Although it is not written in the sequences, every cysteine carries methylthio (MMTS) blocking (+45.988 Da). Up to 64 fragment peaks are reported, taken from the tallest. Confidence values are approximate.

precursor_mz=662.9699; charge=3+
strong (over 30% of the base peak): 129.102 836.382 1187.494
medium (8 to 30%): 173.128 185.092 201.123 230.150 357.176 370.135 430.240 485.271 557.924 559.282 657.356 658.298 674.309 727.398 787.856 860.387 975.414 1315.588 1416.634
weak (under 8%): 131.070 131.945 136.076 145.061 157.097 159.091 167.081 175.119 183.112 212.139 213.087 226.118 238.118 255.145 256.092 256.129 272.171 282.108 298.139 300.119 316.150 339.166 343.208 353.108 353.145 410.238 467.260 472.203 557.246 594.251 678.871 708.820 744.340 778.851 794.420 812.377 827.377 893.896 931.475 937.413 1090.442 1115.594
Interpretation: ISDPSATKPDDWDESAPR - 99%
Precursor mass error: -4.4 ppm
Intensity explained: 77%
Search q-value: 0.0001
Stretches of unproven order: none
Explained peaks: int. PS-CO (157.097); Imm-W (159.091); int. PS-H2O (167.081); a2 (173.128); y1 (175.119); b2-H2O (183.112); int. PS (185.092); b2 (201.123); int. TK-H2O (212.139); int. DP (213.087); int. TK (230.150); int. PSA-H2O (238.118); y2-NH3 (255.145); int. PSA (256.129); y2 (272.171); int. SDP-H2O (282.108); b3-H2O (298.139); int. SDP (300.119); b3 (316.150); y3 (343.208); int. PSAT (357.176); y4 (430.240); int. PSATK (485.271); y15^3 (557.924); y5 (559.282); y10^2 (594.251); y11^2 (658.298); y6 (674.309); y12^2 (708.820); y13^2 (744.340); y14-H2O^2 (778.851); y14^2 (787.856); y15-H2O^2 (827.377); y15^2 (836.382); y7 (860.387); y16^2 (893.896); y17^2 (937.413); y8 (975.414); y9 (1090.442); y10 (1187.494); y11 (1315.588); y12 (1416.634)

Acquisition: Organism of origin: Marchantia polymorpha. For digestion, trypsin was used. Recorded with HCD fragmentation (instrument: Orbitrap Exploris 480).